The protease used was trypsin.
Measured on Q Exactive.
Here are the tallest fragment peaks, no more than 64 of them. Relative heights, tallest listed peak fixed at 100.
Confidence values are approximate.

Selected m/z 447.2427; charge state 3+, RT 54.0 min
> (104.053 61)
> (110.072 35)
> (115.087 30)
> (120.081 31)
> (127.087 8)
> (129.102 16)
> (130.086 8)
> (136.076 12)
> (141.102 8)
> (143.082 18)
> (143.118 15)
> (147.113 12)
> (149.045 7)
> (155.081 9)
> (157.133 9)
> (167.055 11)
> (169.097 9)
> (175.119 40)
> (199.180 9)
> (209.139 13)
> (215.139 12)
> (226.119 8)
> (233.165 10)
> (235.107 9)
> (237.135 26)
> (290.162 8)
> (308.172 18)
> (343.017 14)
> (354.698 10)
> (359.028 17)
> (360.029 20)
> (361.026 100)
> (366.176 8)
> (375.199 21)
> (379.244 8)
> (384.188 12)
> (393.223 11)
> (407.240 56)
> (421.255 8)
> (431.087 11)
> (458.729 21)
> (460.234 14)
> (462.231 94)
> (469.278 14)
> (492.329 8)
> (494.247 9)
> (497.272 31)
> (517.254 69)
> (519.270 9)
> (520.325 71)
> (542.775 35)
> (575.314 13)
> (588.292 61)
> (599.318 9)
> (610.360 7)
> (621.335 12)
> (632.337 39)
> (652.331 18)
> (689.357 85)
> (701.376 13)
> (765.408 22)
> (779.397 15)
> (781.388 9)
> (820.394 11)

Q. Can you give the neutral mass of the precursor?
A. In daltons, 1338.706, from (m/z − 1.00728) × 3.

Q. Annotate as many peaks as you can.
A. 175.12 is y1 +R, 375.20 is y3 +AE, 462.23 is y4 +S, 575.31 is y5 +L, 632.34 is y6 +G, 689.36 is y7 +G, 820.39 is y8 +M, 237.14 is b2 +HV, 308.17 is b3 +A, 407.24 is b4 +V, 520.33 is b5 +L, 354.70 is b7 2+ +MG, 765.41 is b8 +G, 458.73 is y9-NH3 2+, 290.16 is b3-H2O, 209.14 is a2, 379.24 is a4, 492.33 is a5, 104.05 is M immonium, 110.07 is H immonium

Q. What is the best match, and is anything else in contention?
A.
- HVAVLMGGLSAER (confidence 0.99)
Another precursor seems to contribute: AAPAGTGIIAGGPMR, charge 3, m/z 447.24; its peaks: 143.08 is b2, 460.23 is y4, 517.25 is y5, 588.29 is y6, 701.38 is y7